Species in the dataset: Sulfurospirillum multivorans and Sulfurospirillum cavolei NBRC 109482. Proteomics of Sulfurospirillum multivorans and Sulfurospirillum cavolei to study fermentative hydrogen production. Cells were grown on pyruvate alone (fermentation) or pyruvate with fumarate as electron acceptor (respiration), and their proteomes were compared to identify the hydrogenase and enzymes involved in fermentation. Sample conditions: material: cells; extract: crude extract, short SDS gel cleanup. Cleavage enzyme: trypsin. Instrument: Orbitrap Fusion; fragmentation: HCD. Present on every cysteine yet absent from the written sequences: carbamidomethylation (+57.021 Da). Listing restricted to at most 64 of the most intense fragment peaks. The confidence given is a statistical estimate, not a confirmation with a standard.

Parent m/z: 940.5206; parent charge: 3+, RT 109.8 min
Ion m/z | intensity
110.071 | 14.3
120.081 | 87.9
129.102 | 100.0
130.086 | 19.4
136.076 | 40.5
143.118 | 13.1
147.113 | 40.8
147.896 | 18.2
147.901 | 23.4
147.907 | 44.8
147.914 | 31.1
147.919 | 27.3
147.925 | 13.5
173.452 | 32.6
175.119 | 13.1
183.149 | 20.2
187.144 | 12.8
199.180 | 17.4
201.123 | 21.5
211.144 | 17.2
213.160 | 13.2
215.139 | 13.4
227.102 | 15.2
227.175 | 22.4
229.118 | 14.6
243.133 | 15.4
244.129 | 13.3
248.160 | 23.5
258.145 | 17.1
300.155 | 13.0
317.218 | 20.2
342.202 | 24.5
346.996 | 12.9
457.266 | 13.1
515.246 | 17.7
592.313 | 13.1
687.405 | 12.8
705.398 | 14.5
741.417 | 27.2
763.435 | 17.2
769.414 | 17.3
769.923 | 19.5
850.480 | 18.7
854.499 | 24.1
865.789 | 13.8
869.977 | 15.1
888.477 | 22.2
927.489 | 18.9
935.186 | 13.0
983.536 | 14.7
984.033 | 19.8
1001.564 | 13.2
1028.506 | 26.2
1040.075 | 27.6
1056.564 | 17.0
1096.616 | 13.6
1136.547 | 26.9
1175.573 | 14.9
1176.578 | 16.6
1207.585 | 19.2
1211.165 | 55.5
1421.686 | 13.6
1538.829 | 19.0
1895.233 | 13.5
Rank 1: GDVKDILLLDVTPLSLGIETLGGVMTK, carrying a sodium ion in place of a proton (+21.982 Da) at an undetermined site (confidence 40%); or something unlisted (confidence 60%)
Identified fragments: y(1) = 147.113, y(2) = 248.160, y(6) = 592.313, y(7) = 705.398, y(19)++ = 983.536, y(20)++ = 1040.075, y(21)++ = 1096.616, b(5) = 515.246, b(7) = 741.417, b(8) = 854.499, y(1)-H2O = 129.102, y(1)-NH3 = 130.086, a(3) = 244.129, y(19)++ iso1 = 984.033